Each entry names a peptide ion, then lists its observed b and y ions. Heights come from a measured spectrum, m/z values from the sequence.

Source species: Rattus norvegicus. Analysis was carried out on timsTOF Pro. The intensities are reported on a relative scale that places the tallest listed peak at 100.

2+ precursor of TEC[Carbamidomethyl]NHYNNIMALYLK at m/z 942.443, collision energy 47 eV
peak_mz 260.197 int 70 ann y2
peak_mz 423.260 int 17 ann y3
peak_mz 536.344 int 100 ann y4
peak_mz 607.381 int 26 ann y5
peak_mz 642.230 int 39 ann b5
peak_mz 738.422 int 30 ann y6
peak_mz 805.293 int 56 ann b6
peak_mz 851.506 int 29 ann y7
peak_mz 919.336 int 34 ann b7
peak_mz 965.549 int 22 ann y8
peak_mz 1079.592 int 29 ann y9
peak_mz 1146.463 int 42 ann b9
peak_mz 1242.655 int 19 ann y10
peak_mz 1277.504 int 30 ann b10
peak_mz 1348.541 int 18 ann b11
peak_mz 1379.714 int 39 ann y11
peak_mz 1461.625 int 44 ann b12

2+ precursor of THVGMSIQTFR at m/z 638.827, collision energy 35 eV
peak_mz 239.114 int 60 ann b2
peak_mz 322.187 int 16 ann y2
peak_mz 338.182 int 51 ann b3
peak_mz 395.204 int 11 ann b4
peak_mz 423.235 int 18 ann y3
peak_mz 526.244 int 2 ann b5
peak_mz 551.294 int 24 ann y4
peak_mz 613.276 int 10 ann b6
peak_mz 664.378 int 27 ann y5
peak_mz 726.360 int 8 ann b7
peak_mz 751.410 int 33 ann y6
peak_mz 854.419 int 4 ann b8
peak_mz 882.450 int 12 ann y7
peak_mz 939.472 int 100 ann y8
peak_mz 955.467 int 4 ann b9
peak_mz 1038.540 int 77 ann y9
peak_mz 1102.535 int 7 ann b10

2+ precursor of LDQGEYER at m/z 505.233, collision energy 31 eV
peak_mz 304.162 int 67 ann y2
peak_mz 467.225 int 78 ann y3
peak_mz 596.267 int 60 ann y4
peak_mz 653.289 int 66 ann y5
peak_mz 706.304 int 77 ann b6
peak_mz 781.348 int 100 ann y6
peak_mz 896.374 int 51 ann y7